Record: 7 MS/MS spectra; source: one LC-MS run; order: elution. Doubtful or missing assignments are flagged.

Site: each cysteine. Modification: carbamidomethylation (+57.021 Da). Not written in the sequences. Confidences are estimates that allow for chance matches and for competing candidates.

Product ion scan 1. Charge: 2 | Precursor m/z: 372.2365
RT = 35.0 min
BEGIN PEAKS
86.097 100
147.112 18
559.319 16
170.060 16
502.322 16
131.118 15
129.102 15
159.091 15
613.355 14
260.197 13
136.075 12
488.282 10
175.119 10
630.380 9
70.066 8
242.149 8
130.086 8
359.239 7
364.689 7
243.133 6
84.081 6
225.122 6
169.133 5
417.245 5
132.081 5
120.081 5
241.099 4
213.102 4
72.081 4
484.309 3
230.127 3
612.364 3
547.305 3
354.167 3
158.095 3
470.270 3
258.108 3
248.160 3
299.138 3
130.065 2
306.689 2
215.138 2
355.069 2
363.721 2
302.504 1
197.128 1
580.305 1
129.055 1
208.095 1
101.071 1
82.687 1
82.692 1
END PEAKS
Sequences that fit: {"LGAELIK": 0.50, "something else": 0.50}
Peak identities: 84.081 = immonium K-NH3, 86.097 = immonium L/I, 129.102 = y1-H2O, 130.086 = y1-NH3, 147.112 = y1, 215.138 = internal EL-CO, 225.122 = internal EL-H2O, 242.149 = b3, 243.133 = internal EL, 258.108 = internal GAE, 260.197 = y2, 306.689 = y6-H2O 2+, 363.721 = prec-NH3 2+, 484.309 = y4-H2O, 502.322 = y4, 612.364 = y6-H2O, 613.355 = y6-NH3, 630.380 = y6

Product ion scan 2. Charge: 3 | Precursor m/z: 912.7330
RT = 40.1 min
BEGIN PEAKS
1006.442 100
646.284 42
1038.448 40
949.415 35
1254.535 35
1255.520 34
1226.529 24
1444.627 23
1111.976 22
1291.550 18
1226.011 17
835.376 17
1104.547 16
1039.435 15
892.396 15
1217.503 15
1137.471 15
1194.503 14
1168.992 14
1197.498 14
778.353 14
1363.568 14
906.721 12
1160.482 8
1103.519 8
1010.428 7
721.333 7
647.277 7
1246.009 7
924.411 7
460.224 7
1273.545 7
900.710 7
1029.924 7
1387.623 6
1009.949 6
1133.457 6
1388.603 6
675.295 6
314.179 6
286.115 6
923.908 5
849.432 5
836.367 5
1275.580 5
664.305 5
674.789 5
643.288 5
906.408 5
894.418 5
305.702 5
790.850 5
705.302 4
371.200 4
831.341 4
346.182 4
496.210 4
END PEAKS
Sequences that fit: no reliable match
Several fragments fit a peptide of similar m/z: GGIGGGNFGGDRGGNGGGPGMGGGGGGGFNGNR, charge 3, m/z 912.40; its peaks: 346.182 = y3, 460.224 = y4, 721.333 = y7, 835.376 = y9, 892.396 = y10, 1006.442 = y12, 1194.503 = y14, 1444.627 = b18

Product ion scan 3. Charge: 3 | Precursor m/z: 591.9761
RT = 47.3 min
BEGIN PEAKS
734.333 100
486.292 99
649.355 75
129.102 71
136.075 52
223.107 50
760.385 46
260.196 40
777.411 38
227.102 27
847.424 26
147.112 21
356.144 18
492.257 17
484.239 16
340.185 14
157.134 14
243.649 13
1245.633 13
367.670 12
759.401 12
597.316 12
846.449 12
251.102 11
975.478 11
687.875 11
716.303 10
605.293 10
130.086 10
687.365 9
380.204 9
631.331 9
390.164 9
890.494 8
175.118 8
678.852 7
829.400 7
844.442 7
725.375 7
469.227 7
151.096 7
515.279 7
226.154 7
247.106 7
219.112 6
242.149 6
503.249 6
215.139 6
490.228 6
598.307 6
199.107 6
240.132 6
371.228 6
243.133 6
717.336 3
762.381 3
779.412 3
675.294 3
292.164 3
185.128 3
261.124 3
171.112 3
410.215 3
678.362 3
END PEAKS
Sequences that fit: none found

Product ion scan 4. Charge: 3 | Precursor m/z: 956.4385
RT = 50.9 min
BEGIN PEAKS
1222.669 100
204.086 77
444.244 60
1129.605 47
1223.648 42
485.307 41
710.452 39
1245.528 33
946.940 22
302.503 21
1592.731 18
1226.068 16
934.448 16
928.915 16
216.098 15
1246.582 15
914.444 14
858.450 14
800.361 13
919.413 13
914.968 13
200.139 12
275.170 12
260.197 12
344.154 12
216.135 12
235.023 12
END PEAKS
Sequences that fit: unknown

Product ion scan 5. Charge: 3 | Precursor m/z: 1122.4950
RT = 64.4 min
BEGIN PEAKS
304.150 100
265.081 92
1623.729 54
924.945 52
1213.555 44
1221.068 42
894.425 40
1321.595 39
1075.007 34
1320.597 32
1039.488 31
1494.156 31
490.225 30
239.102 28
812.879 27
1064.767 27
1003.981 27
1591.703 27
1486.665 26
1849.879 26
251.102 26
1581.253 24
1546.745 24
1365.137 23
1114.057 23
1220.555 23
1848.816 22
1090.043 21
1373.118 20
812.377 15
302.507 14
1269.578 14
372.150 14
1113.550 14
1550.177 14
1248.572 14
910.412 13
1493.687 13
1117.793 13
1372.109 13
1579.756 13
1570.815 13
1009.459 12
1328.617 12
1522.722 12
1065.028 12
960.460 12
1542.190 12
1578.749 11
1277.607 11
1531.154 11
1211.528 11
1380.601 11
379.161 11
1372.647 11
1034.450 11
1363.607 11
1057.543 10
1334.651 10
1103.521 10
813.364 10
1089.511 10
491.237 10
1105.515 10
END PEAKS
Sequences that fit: unidentified

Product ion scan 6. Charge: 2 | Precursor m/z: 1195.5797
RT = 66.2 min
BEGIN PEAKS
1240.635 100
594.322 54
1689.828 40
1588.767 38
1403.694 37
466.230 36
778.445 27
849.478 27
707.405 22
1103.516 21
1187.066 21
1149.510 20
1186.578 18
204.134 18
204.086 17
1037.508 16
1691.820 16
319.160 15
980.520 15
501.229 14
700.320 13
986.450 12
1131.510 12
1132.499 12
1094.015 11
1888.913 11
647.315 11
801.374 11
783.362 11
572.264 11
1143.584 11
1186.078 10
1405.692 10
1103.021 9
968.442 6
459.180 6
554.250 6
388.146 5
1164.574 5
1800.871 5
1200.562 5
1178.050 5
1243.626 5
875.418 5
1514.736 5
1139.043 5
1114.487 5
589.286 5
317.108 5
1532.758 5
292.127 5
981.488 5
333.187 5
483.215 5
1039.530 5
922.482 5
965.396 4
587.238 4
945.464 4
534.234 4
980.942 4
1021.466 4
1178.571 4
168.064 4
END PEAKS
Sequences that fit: no peptide assigned
Several fragments fit a peptide of similar m/z: LAGGSDAQTGQYPYMAAIKFDGK, charge 2, m/z 1195.08; its peaks: 204.134 = y2, 319.160 = y3, 466.230 = y4, 501.229 = b6, 572.264 = b7, 594.322 = y5, 707.405 = y6, 778.445 = y7, 801.374 = b9, 849.478 = y8, 980.520 = y9, 986.450 = b11, 1143.584 = y10, 1149.510 = b12, 1240.635 = y11, 1403.694 = y12, 1689.828 = y15

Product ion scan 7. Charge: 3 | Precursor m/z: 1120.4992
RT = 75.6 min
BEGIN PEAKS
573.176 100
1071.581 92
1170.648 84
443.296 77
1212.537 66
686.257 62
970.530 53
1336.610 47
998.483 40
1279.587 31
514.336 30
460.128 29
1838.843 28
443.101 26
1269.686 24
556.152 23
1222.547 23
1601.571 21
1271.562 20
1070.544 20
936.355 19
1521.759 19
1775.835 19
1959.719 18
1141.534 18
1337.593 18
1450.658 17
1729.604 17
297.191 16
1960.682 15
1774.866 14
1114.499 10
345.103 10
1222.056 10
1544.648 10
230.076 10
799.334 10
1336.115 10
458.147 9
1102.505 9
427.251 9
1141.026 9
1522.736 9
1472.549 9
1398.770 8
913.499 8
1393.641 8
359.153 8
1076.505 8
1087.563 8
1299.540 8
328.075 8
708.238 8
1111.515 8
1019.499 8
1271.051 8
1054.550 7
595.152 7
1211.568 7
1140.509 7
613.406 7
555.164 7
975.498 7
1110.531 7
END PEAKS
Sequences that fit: no confident match

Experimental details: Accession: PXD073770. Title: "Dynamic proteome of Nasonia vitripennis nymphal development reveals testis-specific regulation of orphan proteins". The sample was obtained from Nasonia vitripennis. Protein digestion was performed with trypsin. Spectra were acquired on Q Exactive HF.